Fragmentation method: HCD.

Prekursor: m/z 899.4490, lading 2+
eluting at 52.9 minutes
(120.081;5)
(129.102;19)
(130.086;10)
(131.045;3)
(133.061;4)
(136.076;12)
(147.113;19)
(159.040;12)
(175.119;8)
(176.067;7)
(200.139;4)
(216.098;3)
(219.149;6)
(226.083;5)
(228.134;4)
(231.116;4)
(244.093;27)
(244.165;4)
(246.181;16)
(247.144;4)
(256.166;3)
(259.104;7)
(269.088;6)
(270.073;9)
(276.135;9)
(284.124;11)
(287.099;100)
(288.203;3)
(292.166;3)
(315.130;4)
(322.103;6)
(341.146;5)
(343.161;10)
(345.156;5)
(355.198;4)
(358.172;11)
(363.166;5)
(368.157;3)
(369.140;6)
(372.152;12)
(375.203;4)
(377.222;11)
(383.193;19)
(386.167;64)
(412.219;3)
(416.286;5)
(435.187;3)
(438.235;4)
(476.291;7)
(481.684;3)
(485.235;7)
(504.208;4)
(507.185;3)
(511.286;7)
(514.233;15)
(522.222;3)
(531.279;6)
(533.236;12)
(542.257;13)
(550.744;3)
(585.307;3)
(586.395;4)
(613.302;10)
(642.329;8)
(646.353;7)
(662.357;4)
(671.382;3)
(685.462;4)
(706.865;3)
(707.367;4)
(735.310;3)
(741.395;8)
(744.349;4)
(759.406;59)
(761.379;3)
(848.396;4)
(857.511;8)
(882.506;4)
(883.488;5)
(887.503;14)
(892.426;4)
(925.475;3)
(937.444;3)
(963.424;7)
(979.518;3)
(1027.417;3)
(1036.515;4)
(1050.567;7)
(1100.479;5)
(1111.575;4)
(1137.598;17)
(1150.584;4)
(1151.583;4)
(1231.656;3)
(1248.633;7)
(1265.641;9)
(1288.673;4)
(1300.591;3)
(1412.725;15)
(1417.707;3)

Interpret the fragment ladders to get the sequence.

The uncharged mass of the precursor at m/z 899.4490 (2+) is 1796.883 Da.

The y ladder begins at 19.018 (water plus a proton) and is read from the C-terminus:
y1 147.113: +128.095 = K
y2 246.181: +99.068 = V
y3 377.222: +131.041 = M
y4 476.291: +99.069 = V
y? 662.357: +186.066 = a gap, perhaps W, or A + D, or E + G
y? 759.406: +97.049 = P
y? 887.503: +128.097 = K
y? 1050.567: +163.064 = Y
y? 1137.598: +87.031 = S
y? 1412.725: +275.127 = a gap, perhaps F + Q, or K + M(+15.99)
Last y ion to MH+: 385.17 = a stretch that the mass alone does not identify

b series read N-terminus first; origin at a proton (1.007):
b1 159.040: +158.033 = D with the terminal +43.01
b2 287.099: +128.059 = Q
b3 386.167: +99.068 = V
b4 533.236: +147.069 = F

Between the cleavages of b 533.236 and y 1137.598, by the precursor mass: 128.06 = Q

The steps fix [Carbamyl]-DQVFQSYKP<gap 186.066>VMVK, where a mass stands for residues that they leave open.

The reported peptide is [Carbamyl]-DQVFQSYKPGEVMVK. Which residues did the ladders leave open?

- GE: calculated 186.064, observed 186.066
Peptide mass: 1796.877 Da (calculated).

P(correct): 99%
Annotation:
- 120.081: imm. F
- 129.102: y1-H2O
- 130.086: y1-NH3
- 131.045: a1
- 136.076: imm. Y
- 147.113: y1
- 159.040: b1
- 200.139: internal QV-CO
- 216.098: internal QS
- 219.149: internal VF-CO
- 228.134: internal QV
- 231.116: internal VM
- 246.181: y2
- 247.144: internal VF
- 259.104: a2
- 269.088: b2-H2O
- 270.073: b2-NH3
- 276.135: internal FQ
- 284.124: internal PGE
- 287.099: b2
- 292.166: internal YK
- 345.156: internal FQS-H2O
- 358.172: a3
- 363.166: internal FQS
- 368.157: b3-H2O
- 369.140: b3-NH3
- 375.203: internal QVF
- 377.222: y3
- 383.193: internal PGEV
- 386.167: b3
- 412.219: internal KPGE
- 476.291: y4
- 514.233: internal PGEVM
- 533.236: b4
- 613.302: internal PGEVMV
- 662.357: y6
- 706.865: y12^2
- 707.367: y12^2 M+1
- 741.395: y7-H2O
- 759.406: y7
- 887.503: y8
- 1050.567: y9
- 1137.598: y10
- 1248.633: y11-NH3
- 1412.725: y12